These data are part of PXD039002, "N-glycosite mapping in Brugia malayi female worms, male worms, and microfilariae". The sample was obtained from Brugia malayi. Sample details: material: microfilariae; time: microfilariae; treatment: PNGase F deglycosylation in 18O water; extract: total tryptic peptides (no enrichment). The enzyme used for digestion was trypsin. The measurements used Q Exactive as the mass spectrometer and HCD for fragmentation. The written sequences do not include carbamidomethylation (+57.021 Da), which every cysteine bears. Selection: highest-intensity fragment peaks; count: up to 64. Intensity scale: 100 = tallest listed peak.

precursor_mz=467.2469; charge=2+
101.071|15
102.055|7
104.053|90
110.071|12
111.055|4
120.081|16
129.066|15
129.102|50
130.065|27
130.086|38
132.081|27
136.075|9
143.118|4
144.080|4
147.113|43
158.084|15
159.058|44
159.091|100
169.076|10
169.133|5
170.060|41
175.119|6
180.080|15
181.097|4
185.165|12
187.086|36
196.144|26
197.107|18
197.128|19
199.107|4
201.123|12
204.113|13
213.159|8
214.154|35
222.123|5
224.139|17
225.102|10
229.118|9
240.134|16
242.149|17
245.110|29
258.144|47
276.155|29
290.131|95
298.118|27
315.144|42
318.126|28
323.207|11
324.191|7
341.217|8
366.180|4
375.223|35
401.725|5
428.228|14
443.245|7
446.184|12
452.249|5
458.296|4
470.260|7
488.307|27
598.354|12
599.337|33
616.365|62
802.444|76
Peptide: MWQIVEK
Match confidence: 99%
Runners-up: n/a
Modifications: none | Elemental formula: C43H68N10O11S | Precursor error: +0.3 ppm | Matched intensity: 65% | Bonds covered: 6 of 6 | From protein: Acetyl-coenzyme A synthetase (Bma-acs-19, A0A1P6BVP6) | Observed mass: 932.479 Da | Residues the ladder does not order: none
Explained peaks: 159.091 -> imm W | 290.131 -> a2 | 104.053 -> imm M | 802.444 -> y6 | 616.365 -> y5 | 129.102 -> y1-H2O | 258.144 -> y2-H2O | 147.113 -> y1 | 315.144 -> internal WQ | 130.086 -> y1-NH3 | 214.154 -> internal QI-CO | 375.223 -> y3 | 599.337 -> y5-NH3 | 276.155 -> y2 | 318.126 -> b2 | 488.307 -> y4 | 242.149 -> internal QI | 101.071 -> imm Q | 428.228 -> internal WQI | 185.165 -> internal IV-CO | 446.184 -> b3 | 598.354 -> y5-H2O | 201.123 -> internal VE-CO | 229.118 -> internal VE | 341.217 -> internal QIV | 213.159 -> internal IV | 102.055 -> imm E | 470.260 -> internal QIVE | 401.725 -> y6²⁺